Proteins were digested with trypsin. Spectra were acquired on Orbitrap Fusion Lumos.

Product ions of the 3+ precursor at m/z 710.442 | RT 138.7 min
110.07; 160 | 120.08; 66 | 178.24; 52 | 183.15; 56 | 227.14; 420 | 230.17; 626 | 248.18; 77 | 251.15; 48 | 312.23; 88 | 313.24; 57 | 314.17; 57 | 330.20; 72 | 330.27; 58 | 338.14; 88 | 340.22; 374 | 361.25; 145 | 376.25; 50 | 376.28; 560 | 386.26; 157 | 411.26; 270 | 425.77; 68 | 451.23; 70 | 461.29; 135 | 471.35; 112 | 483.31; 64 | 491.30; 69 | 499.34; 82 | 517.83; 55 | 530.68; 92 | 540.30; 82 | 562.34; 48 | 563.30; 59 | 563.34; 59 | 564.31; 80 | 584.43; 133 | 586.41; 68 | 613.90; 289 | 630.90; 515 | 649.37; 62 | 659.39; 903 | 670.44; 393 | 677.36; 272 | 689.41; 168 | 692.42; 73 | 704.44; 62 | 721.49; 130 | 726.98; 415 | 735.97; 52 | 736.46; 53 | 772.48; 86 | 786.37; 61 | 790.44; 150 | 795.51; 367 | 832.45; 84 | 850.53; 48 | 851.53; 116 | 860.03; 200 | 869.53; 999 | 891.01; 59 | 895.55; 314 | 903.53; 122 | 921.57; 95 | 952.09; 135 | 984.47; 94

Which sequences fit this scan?
[Acetyl]-ALLAEHLLK[TMT6plex]PLPADK[TMT6plex]
Probability correct: 99%

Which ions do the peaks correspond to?
y1 at 376.28; y2 at 491.30; y3 at 562.34; y4 at 659.39; y4^2 at 330.20; y5 at 772.48; y6 at 869.53; y7^2 at 613.90; y8^2 at 670.44; y9^2 at 726.98; y10^2 at 795.51; y11^2 at 860.03; y12^2 at 895.55; y13^2 at 952.09; b2 at 227.14; b3 at 340.22; b4 at 411.26; b5 at 540.30; b6 at 677.36; b7 at 790.44; b8 at 903.53; b9^2 at 630.90; b11^2 at 735.97; a3 at 312.23; a6 at 649.37; prec-H2O^3 at 704.44; int HL at 251.15; int LAE at 314.17; int AEH at 338.14; int LAEH at 451.23; int LK[TMT6plex] at 471.35; int LLK[TMT6plex] at 584.43; int HLLK[TMT6plex] at 721.49; immonium H at 110.07; cleaved tag at 230.17

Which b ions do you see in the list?
b2, b3, b4, b5, b6, b7, b8, b9 and b11.

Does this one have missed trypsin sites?
Zero missed sites.